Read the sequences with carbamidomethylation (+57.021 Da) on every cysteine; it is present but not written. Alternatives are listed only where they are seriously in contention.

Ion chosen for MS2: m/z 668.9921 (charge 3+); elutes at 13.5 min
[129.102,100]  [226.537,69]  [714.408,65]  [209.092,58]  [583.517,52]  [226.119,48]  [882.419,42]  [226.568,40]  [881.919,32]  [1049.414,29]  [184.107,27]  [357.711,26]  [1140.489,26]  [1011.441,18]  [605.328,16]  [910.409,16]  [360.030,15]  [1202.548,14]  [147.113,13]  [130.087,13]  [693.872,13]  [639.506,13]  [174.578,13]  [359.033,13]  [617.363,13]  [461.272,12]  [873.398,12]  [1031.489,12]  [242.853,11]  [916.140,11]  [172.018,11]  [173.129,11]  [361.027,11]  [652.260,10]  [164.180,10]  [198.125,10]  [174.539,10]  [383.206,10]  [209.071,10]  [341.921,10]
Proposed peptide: NKPGKDYSGDNDPGVQSVK (confidence 90%)
Modifications: none
Elemental formula: C84H133N25O32
Theoretical neutral mass: 2003.9548 Da
Precursor mass error: -0.2 ppm
Matched intensity: 39%
Bond coverage: 5 of 18
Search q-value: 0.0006
Annotation:
- y1-H2O, 129.102
- y7, 714.408
- b2-NH3, 226.119
- y17 2+ iso1, 882.419
- y17 2+, 881.919
- y7 2+, 357.711
- y1, 147.113
- y1-NH3, 130.087
- y6, 617.363
- y4, 461.272

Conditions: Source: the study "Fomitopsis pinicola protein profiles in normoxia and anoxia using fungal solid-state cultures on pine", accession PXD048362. The sample material stems from Fomitopsis pinicola. The peptides come from proteins digested with trypsin. The instrument used was Orbitrap Exploris 480.